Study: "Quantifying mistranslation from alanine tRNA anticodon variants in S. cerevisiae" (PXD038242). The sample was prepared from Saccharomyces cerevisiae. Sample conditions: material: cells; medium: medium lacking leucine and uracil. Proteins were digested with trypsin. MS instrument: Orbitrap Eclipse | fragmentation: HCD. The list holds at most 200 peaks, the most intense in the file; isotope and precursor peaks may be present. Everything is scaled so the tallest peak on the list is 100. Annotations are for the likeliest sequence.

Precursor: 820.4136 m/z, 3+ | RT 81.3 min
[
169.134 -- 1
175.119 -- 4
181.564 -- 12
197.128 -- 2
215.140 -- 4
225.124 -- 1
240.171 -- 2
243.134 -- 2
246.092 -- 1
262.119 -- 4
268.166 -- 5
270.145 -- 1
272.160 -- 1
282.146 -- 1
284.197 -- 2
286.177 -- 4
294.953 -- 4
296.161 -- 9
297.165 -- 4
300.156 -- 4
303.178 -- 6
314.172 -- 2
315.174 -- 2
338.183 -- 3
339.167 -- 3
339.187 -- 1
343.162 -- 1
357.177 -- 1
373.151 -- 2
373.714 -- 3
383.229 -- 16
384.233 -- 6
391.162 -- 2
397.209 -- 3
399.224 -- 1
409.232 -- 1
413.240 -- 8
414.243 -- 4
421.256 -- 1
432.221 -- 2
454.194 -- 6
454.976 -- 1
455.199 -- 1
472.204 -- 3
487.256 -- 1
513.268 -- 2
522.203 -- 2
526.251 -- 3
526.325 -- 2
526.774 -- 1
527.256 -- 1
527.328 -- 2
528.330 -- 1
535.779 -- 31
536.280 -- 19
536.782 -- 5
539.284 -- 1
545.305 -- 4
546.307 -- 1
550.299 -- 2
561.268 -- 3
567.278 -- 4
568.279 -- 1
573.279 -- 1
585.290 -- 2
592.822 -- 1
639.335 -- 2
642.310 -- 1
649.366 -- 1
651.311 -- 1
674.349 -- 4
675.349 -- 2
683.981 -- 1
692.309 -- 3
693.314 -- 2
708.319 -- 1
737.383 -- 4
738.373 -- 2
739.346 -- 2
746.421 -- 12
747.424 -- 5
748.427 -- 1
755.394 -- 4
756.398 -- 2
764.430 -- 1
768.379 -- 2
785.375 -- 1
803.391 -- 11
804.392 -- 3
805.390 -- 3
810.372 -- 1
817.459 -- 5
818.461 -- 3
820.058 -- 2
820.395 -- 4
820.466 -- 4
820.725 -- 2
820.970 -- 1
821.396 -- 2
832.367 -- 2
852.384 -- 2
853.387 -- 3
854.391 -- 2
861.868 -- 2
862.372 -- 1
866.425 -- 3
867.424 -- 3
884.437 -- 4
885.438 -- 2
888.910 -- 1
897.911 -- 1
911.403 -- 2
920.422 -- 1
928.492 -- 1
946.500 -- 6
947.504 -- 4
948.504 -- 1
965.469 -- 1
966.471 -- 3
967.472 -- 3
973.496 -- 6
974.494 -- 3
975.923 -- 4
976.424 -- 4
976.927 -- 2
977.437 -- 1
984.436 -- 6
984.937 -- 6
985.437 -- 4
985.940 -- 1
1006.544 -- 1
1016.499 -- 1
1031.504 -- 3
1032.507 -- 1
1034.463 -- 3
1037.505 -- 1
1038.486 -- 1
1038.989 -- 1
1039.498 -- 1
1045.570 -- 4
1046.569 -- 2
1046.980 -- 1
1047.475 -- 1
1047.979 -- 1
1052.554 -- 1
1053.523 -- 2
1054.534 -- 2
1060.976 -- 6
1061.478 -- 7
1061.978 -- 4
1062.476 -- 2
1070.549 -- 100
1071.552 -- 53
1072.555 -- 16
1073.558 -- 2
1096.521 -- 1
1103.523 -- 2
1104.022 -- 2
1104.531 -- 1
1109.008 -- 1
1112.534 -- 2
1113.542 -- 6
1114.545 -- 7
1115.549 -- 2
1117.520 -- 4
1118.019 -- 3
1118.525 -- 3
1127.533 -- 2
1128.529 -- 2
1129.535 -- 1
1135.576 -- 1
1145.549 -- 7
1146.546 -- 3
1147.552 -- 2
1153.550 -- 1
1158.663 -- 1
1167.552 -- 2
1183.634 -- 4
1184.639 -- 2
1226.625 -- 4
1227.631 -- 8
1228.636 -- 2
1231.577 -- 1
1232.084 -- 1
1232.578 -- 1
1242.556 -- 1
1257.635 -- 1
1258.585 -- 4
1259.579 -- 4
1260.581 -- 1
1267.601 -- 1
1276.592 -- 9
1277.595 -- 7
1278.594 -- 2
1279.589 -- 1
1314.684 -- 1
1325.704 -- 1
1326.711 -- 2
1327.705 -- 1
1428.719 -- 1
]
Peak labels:
* 175.119 = y1+
* 303.178 = y2+
* 432.221 = y3+
* 545.305 = y4+
* 674.349 = y5+
* 803.391 = y6+
* 973.496 = y7+
* 487.256 = y7++
* 1070.549 = y8+
* 535.779 = y8++
* 1183.634 = y9+
* 1314.684 = y10+
* 1428.719 = y11+
* 243.134 = b2+
* 357.177 = b3+
* 472.204 = b4+
* 585.290 = b5+
* 755.394 = b6+
* 884.437 = b7+
* 1031.504 = b8+
* 1145.549 = b9+
* 573.279 = b9++
* 1276.592 = b10+
* 785.375 = y6-H2O+
* 1053.523 = y8-NH3+
* 526.774 = y8-H2O++
* 225.124 = b2-H2O+
* 339.167 = b3-H2O+
* 454.194 = b4-H2O+
* 567.278 = b5-H2O+
* 737.383 = b6-H2O+
* 738.373 = b6-NH3+
* 866.425 = b7-H2O+
* 1127.533 = b9-H2O+
* 1128.529 = b9-NH3+
* 1258.585 = b10-H2O+
* 215.140 = a2+
* 240.171 = internal PK(ac)-CO
* 246.092 = internal NM
* 262.119 = internal FN
* 268.166 = internal PK(ac)
* 272.160 = internal K(ac)E-CO
* 282.146 = internal K(ac)E-H2O
* 284.197 = internal LK(ac)
* 300.156 = internal K(ac)E
* 343.162 = internal LND
* 373.151 = internal EFN-H2O
* 391.162 = internal EFN
* 397.209 = internal PK(ac)E
* 399.224 = internal DLK(ac)
* 413.240 = internal LK(ac)E
* 513.268 = internal NDLK(ac)
* 522.203 = internal EFNM
* 526.251 = internal PK(ac)EE
* 561.268 = internal K(ac)EFN
* 639.335 = internal PK(ac)EEL
* 768.379 = internal PK(ac)EELE
* 414.243 = internal LK(ac)E 13C
* 455.199 = b4-H2O+ 13C
* 527.256 = internal PK(ac)EE 13C
* 536.280 = y8++ 13C
* 536.782 = y8++ 13C2
* 546.307 = y4+ 13C
* 568.279 = b5-H2O+ 13C
* 675.349 = y5+ 13C
* 756.398 = b6+ 13C
* 804.392 = y6+ 13C
* 805.390 = y6+ 13C2
* 867.424 = b7-H2O+ 13C
* 885.438 = b7+ 13C
* 974.494 = y7+ 13C
* 1032.507 = b8+ 13C
* 1054.534 = y8-NH3+ 13C
* 1071.552 = y8+ 13C
* 1072.555 = y8+ 13C2
* 1073.558 = y8+ 13C3
* 1129.535 = b9-NH3+ 13C
* 1146.546 = b9+ 13C
* 1147.552 = b9+ 13C2
* 1184.639 = y9+ 13C
* 1259.579 = b10-H2O+ 13C
* 1260.581 = b10-H2O+ 13C2
* 1277.595 = b10+ 13C
* 1278.594 = b10+ 13C2
* 1279.589 = b10+ 13C3
Match: ELNDLK(ac)EFNMIPK(ac)EELEQR 90%
Mods: acetylation on K6 and acetylation on K13; Elemental formula: C107H171N27O37S; Calculated monoisotopic mass: 2458.2050 Da; Cleavages seen: 17 of 18; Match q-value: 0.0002; From protein: RNA polymerase-associated protein CTR9 (CTR9, P89105); Location: 862-880; Species: Saccharomyces cerevisiae; Neutral mass: 2458.219 Da; Residues whose order the peaks leave open: E1-L2